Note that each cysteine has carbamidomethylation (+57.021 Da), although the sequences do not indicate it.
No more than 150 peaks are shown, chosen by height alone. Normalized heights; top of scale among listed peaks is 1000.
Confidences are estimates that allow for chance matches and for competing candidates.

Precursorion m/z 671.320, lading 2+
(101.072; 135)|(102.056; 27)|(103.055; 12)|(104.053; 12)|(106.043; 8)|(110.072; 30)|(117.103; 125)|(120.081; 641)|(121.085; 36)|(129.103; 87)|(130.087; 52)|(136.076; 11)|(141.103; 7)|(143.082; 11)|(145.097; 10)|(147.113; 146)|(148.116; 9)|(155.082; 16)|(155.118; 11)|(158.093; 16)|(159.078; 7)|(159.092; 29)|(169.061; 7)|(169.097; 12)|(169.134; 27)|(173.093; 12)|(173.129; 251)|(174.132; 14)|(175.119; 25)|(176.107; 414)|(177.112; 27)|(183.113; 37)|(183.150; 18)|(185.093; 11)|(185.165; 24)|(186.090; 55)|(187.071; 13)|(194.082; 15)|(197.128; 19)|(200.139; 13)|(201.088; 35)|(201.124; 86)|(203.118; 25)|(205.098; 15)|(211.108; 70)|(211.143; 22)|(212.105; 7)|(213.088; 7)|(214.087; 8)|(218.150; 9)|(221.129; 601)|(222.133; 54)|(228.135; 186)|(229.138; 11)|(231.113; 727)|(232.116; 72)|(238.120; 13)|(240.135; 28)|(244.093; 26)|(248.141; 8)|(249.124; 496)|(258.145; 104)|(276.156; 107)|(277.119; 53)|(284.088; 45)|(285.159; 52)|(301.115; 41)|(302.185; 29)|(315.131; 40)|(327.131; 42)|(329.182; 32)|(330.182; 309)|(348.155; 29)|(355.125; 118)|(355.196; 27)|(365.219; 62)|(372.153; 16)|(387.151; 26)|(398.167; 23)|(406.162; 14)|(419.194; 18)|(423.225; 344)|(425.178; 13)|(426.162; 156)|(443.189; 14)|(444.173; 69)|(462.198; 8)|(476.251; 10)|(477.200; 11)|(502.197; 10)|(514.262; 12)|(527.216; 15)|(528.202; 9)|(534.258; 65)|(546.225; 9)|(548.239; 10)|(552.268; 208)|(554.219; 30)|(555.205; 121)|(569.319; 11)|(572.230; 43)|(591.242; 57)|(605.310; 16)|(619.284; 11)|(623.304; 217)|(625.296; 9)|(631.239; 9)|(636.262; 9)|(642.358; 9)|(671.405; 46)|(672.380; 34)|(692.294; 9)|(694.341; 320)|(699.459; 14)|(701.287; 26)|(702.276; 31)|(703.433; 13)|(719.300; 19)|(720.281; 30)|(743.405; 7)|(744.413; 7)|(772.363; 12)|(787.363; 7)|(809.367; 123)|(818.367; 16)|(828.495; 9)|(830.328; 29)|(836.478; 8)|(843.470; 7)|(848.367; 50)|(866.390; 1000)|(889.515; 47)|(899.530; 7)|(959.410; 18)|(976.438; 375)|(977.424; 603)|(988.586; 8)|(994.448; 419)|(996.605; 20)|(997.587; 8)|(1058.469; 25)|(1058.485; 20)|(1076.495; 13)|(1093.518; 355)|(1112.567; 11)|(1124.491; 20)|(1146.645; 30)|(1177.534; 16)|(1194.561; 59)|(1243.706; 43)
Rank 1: FTVQGDAAEFEK, 0.99
Molecular formula: C60H88N14O21; Theoretical neutral mass: 1340.6248 Da; Intensity explained: 76%; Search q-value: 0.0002; Taxon: Streptomyces rimosus; Order not shown by the fragments: none
Fragment annotation: y8+ (866.390); b2-H2O+ (231.113); immonium F (120.081); y9-NH3+ (977.424); a2+ (221.129); b2+ (249.124); y9+ (994.448); y9-H2O+ (976.438); y10+ (1093.518); y3+ (423.225); y6+ (694.341); b3-H2O+ (330.182); internal-TV-CO (173.129); y5+ (623.304); y4+ (552.268); internal-VQ (228.135); y1+ (147.113); immonium Q (101.072); y7+ (809.367); y2+ (276.156); y2-H2O+ (258.145); y1-H2O+ (129.103); internal-TV (201.124); b2-H2O+ iso1 (232.116); y4-H2O+ (534.258); y11+ (1194.561); a2+ iso1 (222.133); internal-EF (277.119); internal-VQG (285.159); y1-NH3+ (130.087); internal-QGD (301.115); internal-GDAA (315.131); internal-TV-H2O (183.113); immonium F iso1 (121.085); internal-AE (201.088); internal-TVQ (329.182); internal-AEF (348.155); immonium E (102.056); internal-DAAE (387.151); internal-GDA (244.093); internal-AAEF (419.194); internal-QGDA (372.153); internal-TV-CO iso1 (174.132); internal-EFE (406.162); internal-DA (187.071); internal-VQ-CO (200.139); y10-NH3+ (1076.495); b8-H2O+ (772.363); internal-AE-CO (173.093); internal-AA (143.082); internal-VQ iso1 (229.138); internal-AEFE (477.200); b4+ (476.251); y1+ iso1 (148.116); internal-DA-CO (159.078)

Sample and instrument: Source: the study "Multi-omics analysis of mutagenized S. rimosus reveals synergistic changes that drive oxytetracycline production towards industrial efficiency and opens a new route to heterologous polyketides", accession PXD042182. Sample origin: Streptomyces rimosus subsp. rimosus. Sample details: material: cells. Digested with trypsin. For these measurements the instrument was Q Exactive HF. Fragments with a clear isotope pattern were recalculated as singly charged ions.